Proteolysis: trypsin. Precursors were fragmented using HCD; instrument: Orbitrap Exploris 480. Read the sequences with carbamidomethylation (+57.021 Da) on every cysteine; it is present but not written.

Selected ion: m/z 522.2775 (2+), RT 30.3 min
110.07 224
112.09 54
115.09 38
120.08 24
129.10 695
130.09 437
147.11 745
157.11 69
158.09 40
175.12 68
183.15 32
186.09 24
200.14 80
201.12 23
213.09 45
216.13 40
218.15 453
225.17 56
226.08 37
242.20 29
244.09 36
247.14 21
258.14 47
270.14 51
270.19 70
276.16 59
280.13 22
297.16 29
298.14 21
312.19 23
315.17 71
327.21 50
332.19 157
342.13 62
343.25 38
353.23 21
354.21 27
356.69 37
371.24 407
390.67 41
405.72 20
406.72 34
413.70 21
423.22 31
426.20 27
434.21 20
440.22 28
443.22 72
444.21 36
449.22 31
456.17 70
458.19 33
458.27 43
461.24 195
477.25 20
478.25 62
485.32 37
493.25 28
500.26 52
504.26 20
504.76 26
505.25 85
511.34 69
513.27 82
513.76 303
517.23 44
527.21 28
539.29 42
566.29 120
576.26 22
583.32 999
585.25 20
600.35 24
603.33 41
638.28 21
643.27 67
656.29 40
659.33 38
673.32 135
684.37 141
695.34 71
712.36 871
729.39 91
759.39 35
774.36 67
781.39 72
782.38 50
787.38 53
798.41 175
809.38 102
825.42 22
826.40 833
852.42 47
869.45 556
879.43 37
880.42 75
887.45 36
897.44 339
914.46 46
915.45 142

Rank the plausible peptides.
{"RITPDENAK": "99%"}

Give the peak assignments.
112.09,immonium R-NH3
129.10,y1-H2O
130.09,y1-NH3
147.11,y1
158.09,int NA-CO
186.09,int NA
200.14,y2-H2O
201.12,y2-NH3
213.09,int PD
218.15,y2
226.08,int EN-H2O
242.20,a2
244.09,int EN
270.19,b2
312.19,int ITP
315.17,y3-NH3
332.19,y3
342.13,int PDE
343.25,a3
353.23,b3-H2O
354.21,b3-NH3
356.69,b6(2+)
371.24,b3
413.70,b7(2+)
440.22,b8-H2O(2+)
443.22,y4-H2O
444.21,y4-NH3
449.22,b8(2+)
456.17,int PDEN
461.24,y4
513.27,precursor-H2O(2+)
513.76,precursor-NH3(2+)
527.21,int PDENA
566.29,b5-NH3
576.26,y5
583.32,b5
656.29,y6-NH3
673.32,y6
684.37,a6
695.34,b6-NH3
712.36,b6
774.36,y7
798.41,a7
809.38,b7-NH3
826.40,b7
869.45,a8
879.43,b8-H2O
880.42,b8-NH3
887.45,y8
897.44,b8

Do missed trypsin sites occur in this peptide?
1 left uncut: after R1.

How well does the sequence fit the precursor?
The error is -0.3 ppm, given a calculated m/z of 522.2776.

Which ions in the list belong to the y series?
y1, y2, y3, y4, y5, y6, y7 and y8.

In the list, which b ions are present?
b2, b3, b5, b6, b7 and b8.